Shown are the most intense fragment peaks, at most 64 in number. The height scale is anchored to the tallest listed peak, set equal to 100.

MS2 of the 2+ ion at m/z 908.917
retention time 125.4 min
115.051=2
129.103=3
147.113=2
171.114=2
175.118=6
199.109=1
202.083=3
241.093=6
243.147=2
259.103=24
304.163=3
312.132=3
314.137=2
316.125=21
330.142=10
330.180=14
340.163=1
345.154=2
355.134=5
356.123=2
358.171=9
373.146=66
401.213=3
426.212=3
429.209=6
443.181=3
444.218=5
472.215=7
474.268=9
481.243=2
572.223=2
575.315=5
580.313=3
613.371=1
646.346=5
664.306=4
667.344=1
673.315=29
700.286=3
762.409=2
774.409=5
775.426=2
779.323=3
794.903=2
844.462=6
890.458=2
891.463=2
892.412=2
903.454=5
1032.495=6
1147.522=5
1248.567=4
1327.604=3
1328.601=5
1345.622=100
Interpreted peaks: 175.118 (y1+ +R), 304.163 (y2+ +E), 474.268 (y4+ +GL), 575.315 (y5+ +T), 646.346 (y6+ +A), 774.409 (y7+ +Q), 903.454 (y8+ +E), 1032.495 (y9+ +E), 1147.522 (y10+ +D), 1248.567 (y11+ +T), 1345.622 (y12+ +P), 673.315 (y12++), 115.051 (b1+ +[Carbamyl]-A), 202.083 (b2+ +S), 259.103 (b3+ +G), 316.125 (b4+ +G), 373.146 (b5+ +G), 472.215 (b6+ +V), 1327.604 (y12-H2O+), 1328.601 (y12-NH3+), 664.306 (y12-H2O++), 241.093 (b3-H2O+), 355.134 (b5-H2O+), 345.154 (a5+), 444.218 (a6+), 171.114 (internal GL), 199.109 (internal PT), 314.137 (internal PTD), 358.171 (internal QATG), 572.223 (internal PTDEE)
Leading candidate: [Carbamyl]-ASGGGVPTDEEQATGLER
Posterior probability: 99%
Modifications: carbamylation on the N-terminus; Formula: C72H117N23O32; Monoisotopic mass: 1815.8235 Da; Matched intensity: 81%; Bond coverage: 16 of 17; Source protein: Cytochrome c oxidase subunit 5B, mitochondrial (COX5B, P10606); Residues whose order the peaks leave open: G15-L16

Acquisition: Source organism: Homo sapiens. Fragmentation was carried out by HCD.